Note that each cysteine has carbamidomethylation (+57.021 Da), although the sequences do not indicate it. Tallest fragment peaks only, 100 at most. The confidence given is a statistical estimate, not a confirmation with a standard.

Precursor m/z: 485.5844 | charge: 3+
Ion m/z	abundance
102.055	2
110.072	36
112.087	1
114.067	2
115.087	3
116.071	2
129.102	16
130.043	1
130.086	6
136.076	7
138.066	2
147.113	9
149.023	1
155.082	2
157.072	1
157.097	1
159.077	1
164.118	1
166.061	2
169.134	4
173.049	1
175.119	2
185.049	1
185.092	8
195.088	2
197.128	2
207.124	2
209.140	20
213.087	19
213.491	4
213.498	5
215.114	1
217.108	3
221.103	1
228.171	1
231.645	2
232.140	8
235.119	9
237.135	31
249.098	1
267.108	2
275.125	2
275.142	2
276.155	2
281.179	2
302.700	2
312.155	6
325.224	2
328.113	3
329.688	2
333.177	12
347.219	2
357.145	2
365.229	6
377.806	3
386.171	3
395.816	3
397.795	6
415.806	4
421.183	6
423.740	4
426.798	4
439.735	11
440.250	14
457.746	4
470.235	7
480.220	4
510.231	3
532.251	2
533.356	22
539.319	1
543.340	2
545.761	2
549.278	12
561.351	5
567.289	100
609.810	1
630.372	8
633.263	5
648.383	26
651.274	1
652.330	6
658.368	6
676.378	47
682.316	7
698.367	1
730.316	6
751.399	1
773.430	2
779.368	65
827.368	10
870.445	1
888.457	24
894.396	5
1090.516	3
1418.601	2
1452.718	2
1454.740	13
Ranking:
1) HVKPVDPDPHGEK	very high
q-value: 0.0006
Observed mass: 1453.731 Da
Assignments:
m/z 147.113: y1
m/z 276.155: y2
m/z 333.177: y3
m/z 470.235: y4
m/z 567.289: y5
m/z 682.316: y6
m/z 779.368: y7
m/z 894.396: y8
m/z 1090.516: y10
m/z 545.761: y10^2
m/z 609.810: y11^2
m/z 237.135: b2
m/z 365.229: b3
m/z 231.645: b4^2
m/z 561.351: b5
m/z 281.179: b5^2
m/z 676.378: b6
m/z 773.430: b7
m/z 888.457: b8
m/z 129.102: y1-H2O
m/z 130.086: y1-NH3
m/z 549.278: y5-H2O
m/z 275.142: y5-H2O^2
m/z 347.219: b3-H2O
m/z 543.340: b5-H2O
m/z 658.368: b6-H2O
m/z 329.688: b6-H2O^2
m/z 870.445: b8-H2O
m/z 209.140: a2
m/z 533.356: a5
m/z 648.383: a6
m/z 1454.740: precursor
m/z 169.134: int PV-CO
m/z 185.092: int DP-CO
m/z 195.088: int HG
m/z 197.128: int PV
m/z 207.124: int PH-CO
m/z 213.087: int DP
m/z 228.171: int VK
m/z 235.119: int PH
m/z 312.155: int PVD
m/z 325.224: int VKP
m/z 328.113: int DPD
m/z 421.183: int PHGE
m/z 440.250: int KPVD
m/z 633.263: int PDPHGE
m/z 102.055: imm E
m/z 110.072: imm H

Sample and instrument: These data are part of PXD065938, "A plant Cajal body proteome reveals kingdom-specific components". Species of origin: Nicotiana benthamiana. Peptides were produced with trypsin as the protease. The peak lists were processed by MaxQuant, which moves fragments of known charge to their 1+ m/z.